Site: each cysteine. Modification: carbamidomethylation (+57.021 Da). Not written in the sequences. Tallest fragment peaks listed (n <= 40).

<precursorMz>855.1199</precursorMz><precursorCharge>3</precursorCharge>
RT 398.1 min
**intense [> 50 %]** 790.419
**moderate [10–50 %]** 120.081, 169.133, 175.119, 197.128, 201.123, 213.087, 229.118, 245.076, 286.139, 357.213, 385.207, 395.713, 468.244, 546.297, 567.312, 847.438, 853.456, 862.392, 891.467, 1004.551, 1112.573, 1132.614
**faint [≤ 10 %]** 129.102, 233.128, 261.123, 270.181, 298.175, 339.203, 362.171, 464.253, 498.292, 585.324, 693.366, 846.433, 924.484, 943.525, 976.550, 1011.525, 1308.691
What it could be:
1) DIGVISLPYTSN[Deamidated]GLQITPFGQSVR: 95%
Chemical formula: C115H183N29O37 | Monoisotopic mass: 2562.3330 Da | Observed mass: 2562.338 Da
Fragment ions: 120.081 is imm(F); 175.119 is y1; 201.123 is a2; 229.118 is b2; 233.128 is int(PY-CO); 261.123 is int(PY); 270.181 is int(IGV); 286.139 is b3; 298.175 is int(SLP); 357.213 is a4; 362.171 is int(PYT); 385.207 is b4; 395.713 is y7++; 498.292 is b5; 546.297 is y5; 567.312 is b6-H2O; 585.324 is b6; 693.366 is y6; 790.419 is y7; 891.467 is y8; 1004.551 is y9; 1132.614 is y10

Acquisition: organism=Homo sapiens. Sample details: material: ejaculated spermatozoa. The enzyme used for digestion was trypsin. Fragmentation | HCD.